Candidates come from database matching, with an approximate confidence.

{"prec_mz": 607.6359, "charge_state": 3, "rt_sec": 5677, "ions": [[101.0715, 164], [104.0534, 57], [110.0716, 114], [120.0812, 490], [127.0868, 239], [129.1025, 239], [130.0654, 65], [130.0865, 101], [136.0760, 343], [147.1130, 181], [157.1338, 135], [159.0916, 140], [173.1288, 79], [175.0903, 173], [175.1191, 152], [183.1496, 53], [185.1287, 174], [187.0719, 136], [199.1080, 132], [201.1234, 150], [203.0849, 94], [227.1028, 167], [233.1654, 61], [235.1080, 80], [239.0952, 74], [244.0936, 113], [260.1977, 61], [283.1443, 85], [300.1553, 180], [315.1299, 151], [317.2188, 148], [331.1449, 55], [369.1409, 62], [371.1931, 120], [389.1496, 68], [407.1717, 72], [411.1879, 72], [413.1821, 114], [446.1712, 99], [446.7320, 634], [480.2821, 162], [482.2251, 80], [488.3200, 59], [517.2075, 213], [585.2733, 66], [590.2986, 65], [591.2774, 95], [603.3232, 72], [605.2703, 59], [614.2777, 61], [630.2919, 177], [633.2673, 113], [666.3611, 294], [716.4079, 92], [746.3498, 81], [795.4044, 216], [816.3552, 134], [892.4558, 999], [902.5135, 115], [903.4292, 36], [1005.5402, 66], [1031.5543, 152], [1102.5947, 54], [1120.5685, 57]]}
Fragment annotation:
y1 +K	147.1130
y2 +I	260.1977
y3 +G	317.2188
y4 +Y	480.2821
y5 +W	666.3611
y6 +E	795.4044
y7 +P	892.4558
y7^2	446.7320
y8 +L	1005.5402
y9 +D	1120.5685
b2 +AM	203.0849
b3 +Q	331.1449
b4 +D	446.1712
b5 +A	517.2075
b6 +L	630.2919
b8 +AD	816.3552
y1-18	129.1025
y1-17	130.0865
a2	175.0903
int. AL-28	157.1338
int. AL	185.1287
int. DA	187.0719
int. PE-28	199.1080
int. PE	227.1028
int. QD	244.0936
int. DAL	300.1553
int. QDA	315.1299
int. DALA	371.1931
int. WYG	407.1717
int. PEW	413.1821
int. PEWYG	633.2673
int. PEWYGI	746.3498
Q immonium	101.0715
M immonium	104.0534
Y immonium	136.0760
W immonium	159.0916
Best hit: AMQDALADLPEWYGIK (confident)
Formula: C83H125N19O25S; From protein: Leucine--tRNA ligase, mitochondrial (LARS2, Q15031); Residues: 251-266; Organism: Homo sapiens; Neutral mass: 1819.886 Da; Order not fixed by the main ion series: A1-M2

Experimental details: The specimen is from Homo sapiens. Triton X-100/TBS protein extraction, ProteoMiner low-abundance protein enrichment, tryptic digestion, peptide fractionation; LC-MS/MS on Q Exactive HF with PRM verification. Sample details: material: kidney tissue; method: LC-MS/MS, Q Exactive HF. The sample was digested using trypsin. Dissociation method: HCD.